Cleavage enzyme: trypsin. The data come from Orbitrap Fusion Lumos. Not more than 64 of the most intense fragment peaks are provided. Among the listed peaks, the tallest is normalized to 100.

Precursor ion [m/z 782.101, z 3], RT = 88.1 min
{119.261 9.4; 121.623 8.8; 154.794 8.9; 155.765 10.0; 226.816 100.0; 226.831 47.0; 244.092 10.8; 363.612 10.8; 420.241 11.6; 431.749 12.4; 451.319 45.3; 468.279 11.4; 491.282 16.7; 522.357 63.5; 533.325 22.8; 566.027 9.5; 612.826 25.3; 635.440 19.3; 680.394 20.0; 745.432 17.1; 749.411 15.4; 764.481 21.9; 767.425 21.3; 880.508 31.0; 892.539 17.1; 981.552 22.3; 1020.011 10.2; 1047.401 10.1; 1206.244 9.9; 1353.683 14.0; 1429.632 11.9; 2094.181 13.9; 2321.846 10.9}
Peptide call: (+304.21)-DIFSLTNEEVQELAK(+304.21)
How sure: near certain, 99%
Chemical formula: C92[13C]14H172N20[15N]4O34; Explained intensity: 49%; Bond coverage: 12 of 14; Precursor neutral mass: 2343.281 Da
Assigned peaks:
{119.261 9.4 n/a; 121.623 8.8 n/a; 154.794 8.9 n/a; 155.765 10.0 n/a; 226.816 100.0 n/a; 226.831 47.0 n/a; 244.092 10.8 NE internal; 363.612 10.8 n/a; 420.241 11.6 b1; 431.749 12.4 n/a; 451.319 45.3 y1; 468.279 11.4 n/a; 491.282 16.7 n/a; 522.357 63.5 y2; 533.325 22.8 b2; 566.027 9.5 n/a; 612.826 25.3 n/a; 635.440 19.3 y3; 680.394 20.0 b3; 745.432 17.1 n/a; 749.411 15.4 b4-H2O; 764.481 21.9 y4; 767.425 21.3 b4; 880.508 31.0 b5; 892.539 17.1 y5; 981.552 22.3 b6; 1020.011 10.2 n/a; 1047.401 10.1 n/a; 1206.244 9.9 n/a; 1353.683 14.0 b9; 1429.632 11.9 n/a; 2094.181 13.9 n/a; 2321.846 10.9 n/a}